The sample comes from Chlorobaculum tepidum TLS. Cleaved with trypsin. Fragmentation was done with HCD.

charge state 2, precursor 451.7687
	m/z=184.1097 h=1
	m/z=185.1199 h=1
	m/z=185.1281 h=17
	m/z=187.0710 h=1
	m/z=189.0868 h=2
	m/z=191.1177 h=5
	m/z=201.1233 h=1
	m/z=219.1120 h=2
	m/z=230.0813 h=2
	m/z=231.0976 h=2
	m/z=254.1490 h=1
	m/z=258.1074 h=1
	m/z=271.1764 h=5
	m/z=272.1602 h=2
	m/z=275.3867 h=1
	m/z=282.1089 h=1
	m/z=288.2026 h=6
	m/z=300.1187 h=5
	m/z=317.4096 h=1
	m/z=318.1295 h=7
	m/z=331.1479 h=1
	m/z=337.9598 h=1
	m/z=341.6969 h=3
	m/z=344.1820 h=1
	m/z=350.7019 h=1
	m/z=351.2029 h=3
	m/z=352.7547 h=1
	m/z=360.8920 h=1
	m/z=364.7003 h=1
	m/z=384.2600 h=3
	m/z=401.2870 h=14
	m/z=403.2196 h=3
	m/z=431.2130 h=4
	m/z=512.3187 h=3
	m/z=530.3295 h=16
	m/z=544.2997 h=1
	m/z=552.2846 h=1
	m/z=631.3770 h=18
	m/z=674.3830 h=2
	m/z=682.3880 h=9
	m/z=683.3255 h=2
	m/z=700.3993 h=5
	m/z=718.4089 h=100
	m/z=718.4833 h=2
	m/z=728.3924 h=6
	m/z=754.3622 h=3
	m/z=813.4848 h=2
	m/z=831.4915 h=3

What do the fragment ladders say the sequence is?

Precursor (2+) at m/z 451.7687: neutral mass 901.523 Da.

The y series is read from the C-terminus and starts from water plus a proton (19.018):
y2 288.2026: +269.1848 = a gap, perhaps L/I + R
y3 401.2870: +113.0844 = L/I
y4 530.3295: +129.0425 = E
y5 631.3770: +101.0475 = T
y6 718.4089: +87.0319 = S
y7 831.4915: +113.0826 = L/I
Subtracting the last y ion from MH+: 71.04 = A

With a proton (1.007) as the starting point, the b ladder from the N-terminus reads:
b2 185.1281: +184.1208 = a gap, perhaps A + L/I
b3 272.1602: +87.0321 = S

Putting the steps together: ALSTEL[269.1848]. This is not a full sequence. L = Leu or Ile.

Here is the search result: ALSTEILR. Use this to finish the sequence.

- LR: calculated 269.185, observed 269.1848
Its calculated mass is 901.523 Da, and the precursor gives 901.523.

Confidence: high
Peak identities: 288.2026 = y(2) +LR; 401.2870 = y(3) +I; 530.3295 = y(4) +E; 631.3770 = y(5) +T; 718.4089 = y(6) +S; 831.4915 = y(7) +L; 185.1281 = b(2) +AL; 272.1602 = b(3) +S; 271.1764 = y(2)-NH3; 384.2600 = y(3)-NH3; 512.3187 = y(4)-H2O; 700.3993 = y(6)-H2O; 350.7019 = y(6)-H2O^2+; 813.4848 = y(7)-H2O; 254.1490 = b(3)-H2O; 189.0868 = int(ST); 201.1233 = int(LS); 231.0976 = int(TE); 300.1187 = int(STE-H2O); 318.1295 = int(STE); 344.1820 = int(TEI); 431.2130 = int(LSTE)